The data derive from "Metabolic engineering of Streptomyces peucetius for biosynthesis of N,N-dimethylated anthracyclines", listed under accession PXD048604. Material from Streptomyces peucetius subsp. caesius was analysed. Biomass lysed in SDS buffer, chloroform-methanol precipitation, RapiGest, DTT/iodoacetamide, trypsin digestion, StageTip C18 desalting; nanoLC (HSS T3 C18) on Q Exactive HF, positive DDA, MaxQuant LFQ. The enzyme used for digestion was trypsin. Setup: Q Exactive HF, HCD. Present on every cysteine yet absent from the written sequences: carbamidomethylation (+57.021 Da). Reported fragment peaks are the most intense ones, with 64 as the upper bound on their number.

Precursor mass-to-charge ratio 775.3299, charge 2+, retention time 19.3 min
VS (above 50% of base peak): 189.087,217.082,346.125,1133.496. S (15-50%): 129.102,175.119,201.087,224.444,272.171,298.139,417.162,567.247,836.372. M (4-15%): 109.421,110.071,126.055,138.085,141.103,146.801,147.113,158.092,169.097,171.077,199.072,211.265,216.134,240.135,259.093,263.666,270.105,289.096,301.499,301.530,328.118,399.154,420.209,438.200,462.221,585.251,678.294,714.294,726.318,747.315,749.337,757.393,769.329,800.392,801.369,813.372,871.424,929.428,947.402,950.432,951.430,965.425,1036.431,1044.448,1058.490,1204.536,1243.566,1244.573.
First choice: SEEAPAESAEESKDA
Conf.: 99%
Precursor error: +1.6 ppm
Intensity explained: 57%
Stretches of unproven order: S1-E2, P5-A6, S12-A15
Fragment annotation:
141.103  internal-AP-CO
169.097  internal-AP
189.087  a2
199.072  b2-H2O
201.087  internal-EA
216.134  internal-SK
217.082  b2
240.135  internal-APA
259.093  internal-EE
298.139  internal-EAP
346.125  b3
399.154  b4-H2O
417.162  b4
420.209  y4
567.247  y11 2+
585.251  b6
678.294  y6
714.294  b7
749.337  y7
947.402  y9-H2O
1133.496  y11
1204.536  y12